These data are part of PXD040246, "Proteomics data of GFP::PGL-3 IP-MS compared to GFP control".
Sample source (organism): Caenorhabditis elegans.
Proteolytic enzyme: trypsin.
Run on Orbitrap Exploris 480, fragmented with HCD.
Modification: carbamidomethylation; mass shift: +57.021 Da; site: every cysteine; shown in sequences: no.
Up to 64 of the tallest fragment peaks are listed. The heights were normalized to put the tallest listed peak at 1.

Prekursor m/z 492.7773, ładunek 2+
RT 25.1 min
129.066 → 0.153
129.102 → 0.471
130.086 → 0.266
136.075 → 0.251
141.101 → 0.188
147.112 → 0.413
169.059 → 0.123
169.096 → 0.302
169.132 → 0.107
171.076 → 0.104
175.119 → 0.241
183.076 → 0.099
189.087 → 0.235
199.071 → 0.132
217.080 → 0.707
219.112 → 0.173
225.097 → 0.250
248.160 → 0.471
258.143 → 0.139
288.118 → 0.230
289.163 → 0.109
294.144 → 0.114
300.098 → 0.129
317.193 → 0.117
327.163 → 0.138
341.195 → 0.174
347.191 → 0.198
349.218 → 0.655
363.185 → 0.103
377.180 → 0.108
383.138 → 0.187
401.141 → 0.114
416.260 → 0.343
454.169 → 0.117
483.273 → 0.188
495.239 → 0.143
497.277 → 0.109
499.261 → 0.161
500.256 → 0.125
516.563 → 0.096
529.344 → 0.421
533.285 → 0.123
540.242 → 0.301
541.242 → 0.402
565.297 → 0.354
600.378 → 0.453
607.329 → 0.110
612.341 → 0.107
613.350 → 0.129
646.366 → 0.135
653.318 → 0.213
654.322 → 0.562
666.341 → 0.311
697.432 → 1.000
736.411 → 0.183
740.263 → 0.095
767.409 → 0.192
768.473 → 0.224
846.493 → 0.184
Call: TDAPAIVAAR
Conf.: very high, 99%
Elemental formula: C42H73N13O14
Precursor error: +0.1 ppm
Share of listed intensity explained: 34%
Backbone bonds with an ion: 7 of 9
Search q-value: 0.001
Protein match: Ubiquinone biosynthesis monooxygenase COQ6, mitochondrial (coq-6, O01884)
Peaks accounted for: 175.119 [y1], 189.087 [a2], 199.071 [b2-H2O], 217.080 [b2], 288.118 [b3], 317.193 [y3], 349.218 [y7++], 416.260 [y4], 529.344 [y5], 600.378 [y6], 697.432 [y7], 768.473 [y8]